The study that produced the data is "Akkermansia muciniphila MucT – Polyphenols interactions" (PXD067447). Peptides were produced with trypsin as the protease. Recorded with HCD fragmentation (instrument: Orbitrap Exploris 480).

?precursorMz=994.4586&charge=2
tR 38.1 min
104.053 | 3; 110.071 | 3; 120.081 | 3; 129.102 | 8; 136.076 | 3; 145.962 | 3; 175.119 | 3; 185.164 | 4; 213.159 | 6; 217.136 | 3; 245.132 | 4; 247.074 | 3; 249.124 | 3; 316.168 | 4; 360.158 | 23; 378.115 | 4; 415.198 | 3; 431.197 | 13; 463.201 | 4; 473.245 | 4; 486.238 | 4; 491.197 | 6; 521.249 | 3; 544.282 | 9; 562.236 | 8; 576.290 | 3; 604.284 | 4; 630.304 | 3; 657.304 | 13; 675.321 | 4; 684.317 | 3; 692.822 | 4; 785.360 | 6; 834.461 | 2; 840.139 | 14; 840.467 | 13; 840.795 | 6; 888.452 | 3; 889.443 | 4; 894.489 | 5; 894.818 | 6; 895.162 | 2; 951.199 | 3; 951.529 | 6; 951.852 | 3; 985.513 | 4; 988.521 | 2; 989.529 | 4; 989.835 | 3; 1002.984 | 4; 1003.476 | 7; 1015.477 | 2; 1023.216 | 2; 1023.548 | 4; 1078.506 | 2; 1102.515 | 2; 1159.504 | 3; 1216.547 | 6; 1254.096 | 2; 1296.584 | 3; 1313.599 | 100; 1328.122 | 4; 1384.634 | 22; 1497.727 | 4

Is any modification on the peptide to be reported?
No, none.

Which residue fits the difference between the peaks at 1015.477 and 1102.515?
The observed gap, 87.038, agrees with the residue mass of serine (S), 87.032.

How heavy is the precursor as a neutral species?
Result 1986.903 Da; calc: (m/z − 1.00728) × 2.

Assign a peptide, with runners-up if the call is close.
1. LMDMLAPGGSMVTYGAMSR - 99%

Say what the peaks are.
mz,ion
175.119,y(1) +R
521.249,y(5)
684.317,y(6) +Y
785.360,y(7) +T
1015.477,y(9) +MV
1102.515,y(10) +S
1216.547,y(12) +GG
1313.599,y(13) +P
657.304,y(13)++
1384.634,y(14) +A
692.822,y(14)++
1497.727,y(15) +L
245.132,b(2) +LM
360.158,b(3) +D
491.197,b(4) +M
604.284,b(5) +L
675.321,b(6) +A
1296.584,y(13)-NH3
217.136,a(2)
463.201,a(4)
576.290,a(5)
247.074,int(MD)
316.168,int(MLA)
378.115,int(MDM)
431.197,int(DMLA)
104.053,imm M
136.076,imm Y

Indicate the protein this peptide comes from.
enoyl-[acyl-carrier-protein] reductase (Amuc_1190, B2URD0), residues 229 to 247.

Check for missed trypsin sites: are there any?
No site was missed.